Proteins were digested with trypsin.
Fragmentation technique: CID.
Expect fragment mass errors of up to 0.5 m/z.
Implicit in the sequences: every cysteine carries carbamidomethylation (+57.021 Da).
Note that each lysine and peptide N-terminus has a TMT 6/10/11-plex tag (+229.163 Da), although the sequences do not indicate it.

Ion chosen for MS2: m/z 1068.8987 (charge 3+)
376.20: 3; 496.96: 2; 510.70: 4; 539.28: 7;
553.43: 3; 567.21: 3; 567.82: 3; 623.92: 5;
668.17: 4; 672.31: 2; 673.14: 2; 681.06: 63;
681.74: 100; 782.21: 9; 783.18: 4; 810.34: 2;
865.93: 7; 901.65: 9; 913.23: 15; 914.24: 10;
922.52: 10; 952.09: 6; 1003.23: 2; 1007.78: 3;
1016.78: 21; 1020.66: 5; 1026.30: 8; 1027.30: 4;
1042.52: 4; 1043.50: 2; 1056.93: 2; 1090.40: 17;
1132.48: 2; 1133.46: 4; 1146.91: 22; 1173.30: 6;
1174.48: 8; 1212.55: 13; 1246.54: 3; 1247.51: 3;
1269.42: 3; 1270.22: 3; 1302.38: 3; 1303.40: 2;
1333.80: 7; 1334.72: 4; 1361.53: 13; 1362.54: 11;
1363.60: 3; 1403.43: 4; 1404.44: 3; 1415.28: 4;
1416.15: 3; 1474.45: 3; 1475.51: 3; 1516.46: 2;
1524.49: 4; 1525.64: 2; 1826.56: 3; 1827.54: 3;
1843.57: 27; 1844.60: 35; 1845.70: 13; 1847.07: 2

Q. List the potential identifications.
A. FNRYPLIIDPSGQATEFIMNEYK (confidence 99%)

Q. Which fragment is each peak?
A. 681.74 b(9)²⁺; 1844.60 y(14) M+1; 1843.57 y(14); 1146.91 b(18)²⁺; 1016.78 b(16)²⁺; 1090.40 b(17)²⁺; 913.23 y(5); 1361.53 b(9); 1212.55 b(19)²⁺; 1362.54 b(9) M+1; 922.52 y(14)²⁺; 914.24 y(5) M+1; 901.65 b(14)²⁺; 782.21 y(4); 1026.30 y(6); 539.28 y(2); 865.93 b(13)²⁺; 1173.30 y(7); 952.09 b(15)²⁺; 510.70 b(6)²⁺; 1403.43 y(9); 1133.46 b(7); 783.18 y(4) M+1; 1027.30 y(6) M+1; 668.17 y(3); 1246.54 b(8); 567.21 b(7)²⁺; 1404.44 y(9) M+1; 376.20 y(1); 1475.51 y(10) M+1; 1247.51 b(8) M+1; 1302.38 y(8); 1474.45 y(10); 1303.40 y(8) M+1; 810.34 b(4)

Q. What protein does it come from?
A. Cytoplasmic dynein 1 heavy chain 1 (Dync1h1, Q9JHU4), residues 3581 to 3603.

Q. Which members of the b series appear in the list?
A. b4, b6, b7, b8, b9, b13, b14, b15, b16, b17, b18 and b19.